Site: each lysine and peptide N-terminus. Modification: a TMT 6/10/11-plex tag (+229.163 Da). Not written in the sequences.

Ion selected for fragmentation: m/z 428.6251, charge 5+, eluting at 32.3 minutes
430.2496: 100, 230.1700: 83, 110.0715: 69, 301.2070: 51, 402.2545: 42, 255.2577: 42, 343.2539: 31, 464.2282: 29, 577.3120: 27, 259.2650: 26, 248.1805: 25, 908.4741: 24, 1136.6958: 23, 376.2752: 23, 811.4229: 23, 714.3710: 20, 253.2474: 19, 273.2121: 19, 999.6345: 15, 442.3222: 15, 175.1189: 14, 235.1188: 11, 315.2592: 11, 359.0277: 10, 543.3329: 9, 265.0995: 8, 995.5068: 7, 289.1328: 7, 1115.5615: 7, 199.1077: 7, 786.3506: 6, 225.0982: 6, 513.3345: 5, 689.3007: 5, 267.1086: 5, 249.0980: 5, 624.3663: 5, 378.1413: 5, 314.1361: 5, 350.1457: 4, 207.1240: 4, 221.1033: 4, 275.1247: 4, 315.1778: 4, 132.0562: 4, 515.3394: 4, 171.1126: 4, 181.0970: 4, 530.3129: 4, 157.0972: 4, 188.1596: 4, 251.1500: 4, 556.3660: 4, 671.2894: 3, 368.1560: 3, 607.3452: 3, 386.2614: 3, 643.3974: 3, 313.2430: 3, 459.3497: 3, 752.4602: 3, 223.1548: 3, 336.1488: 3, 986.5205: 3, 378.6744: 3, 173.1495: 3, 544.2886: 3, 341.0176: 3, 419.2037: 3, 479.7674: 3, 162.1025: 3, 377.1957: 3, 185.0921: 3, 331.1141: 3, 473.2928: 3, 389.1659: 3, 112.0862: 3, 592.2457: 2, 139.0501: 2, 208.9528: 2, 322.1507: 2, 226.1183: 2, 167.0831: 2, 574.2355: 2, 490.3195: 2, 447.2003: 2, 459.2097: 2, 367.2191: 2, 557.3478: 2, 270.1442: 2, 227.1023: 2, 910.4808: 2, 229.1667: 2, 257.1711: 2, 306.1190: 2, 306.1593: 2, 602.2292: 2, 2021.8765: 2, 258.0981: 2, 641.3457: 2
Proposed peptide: AELPTEHHSPPHLSAMR (confidence 99%)
Elemental formula: C90[13C]4H148N27[15N]O27S; Explained intensity: 61%; Measured neutral mass: 2138.089 Da; Residues whose order the peaks leave open: P4-H8
Ions assigned:
110.07	imm H
112.09	imm R-NH3
157.10	internal SP-CO
167.08	internal SP-H2O
171.11	internal PT-CO
175.12	y1
181.10	internal PT-H2O
185.09	internal SP
199.11	internal PT
207.12	internal PH-CO
223.15	internal HL-CO
225.10	internal HS
230.17	whole tag
235.12	internal PH
249.10	internal EH-H2O
251.15	internal HL
267.11	internal EH
273.21	a1
275.12	internal HH
289.13	y2-NH3
301.21	b1
306.16	y2
322.15	internal HSP
350.15	internal TEH-H2O
368.16	internal TEH
377.20	y3
402.25	a2
419.20	internal HSPP
430.25	b2
447.20	y4-NH3
459.21	internal HHSP
464.23	y4
515.34	a3
543.33	b3
577.31	y5
689.30	internal PTEHHS
714.37	y6
811.42	y7
908.47	y8
995.51	y9

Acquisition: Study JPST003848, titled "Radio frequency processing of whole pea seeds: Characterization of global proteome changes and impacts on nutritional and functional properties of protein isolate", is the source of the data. Sample organism: Lathyrus oleraceus subsp. oleraceus. The sample: material: seed protein isolate. Digest: trypsin. Spectrometer: Q Exactive.